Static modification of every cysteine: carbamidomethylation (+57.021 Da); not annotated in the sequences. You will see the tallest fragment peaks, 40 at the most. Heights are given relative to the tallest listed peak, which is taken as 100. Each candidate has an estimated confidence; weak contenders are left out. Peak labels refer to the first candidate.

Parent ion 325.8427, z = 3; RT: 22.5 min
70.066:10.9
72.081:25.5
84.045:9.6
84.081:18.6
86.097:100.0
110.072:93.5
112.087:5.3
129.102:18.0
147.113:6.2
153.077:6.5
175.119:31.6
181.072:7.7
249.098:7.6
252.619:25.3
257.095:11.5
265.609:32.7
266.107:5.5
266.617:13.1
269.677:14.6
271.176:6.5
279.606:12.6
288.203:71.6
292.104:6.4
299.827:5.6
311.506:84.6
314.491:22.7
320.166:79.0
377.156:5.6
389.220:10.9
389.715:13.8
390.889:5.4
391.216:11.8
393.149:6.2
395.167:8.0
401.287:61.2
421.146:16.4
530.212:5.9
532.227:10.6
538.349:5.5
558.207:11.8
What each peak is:
175.119 y1
288.203 y2
401.287 y3
538.349 y4
269.677 y4(2+)
181.072 b1
271.176 y2-NH3
389.220 y6-H2O(2+)
389.715 y6-NH3(2+)
292.104 b2-NH3
421.146 b3-NH3
558.207 b4-NH3
279.606 b4-NH3(2+)
153.077 a1
320.166 p-NH3(3+)
377.156 QEH-H2O internal
395.167 QEH internal
84.045 imm E-H2O
86.097 imm L/I
110.072 imm H
112.087 imm R-NH3
Candidates:
* [Carbamyl]-HQEHILR (85%)
Modified residues: carbamylation on the N-terminus
Elemental formula: C41H66N16O12
Mass error: +1.7 ppm
Share of listed intensity explained: 64%
Backbone bonds with an ion: 5 of 6
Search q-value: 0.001
Source protein: Transcription intermediary factor 1-beta (TRIM28, Q13263)
Protein positions: 341-347
Protein's organism: Homo sapiens

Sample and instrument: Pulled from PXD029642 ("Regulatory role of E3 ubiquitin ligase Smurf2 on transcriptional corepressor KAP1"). Species: Homo sapiens. The sample: strain: HEK293T; material: cells; genotype: FLAG-KAP1 overexpression. Peptides were produced with trypsin as the protease. The spectra come from Q Exactive, and fragmentation was by HCD.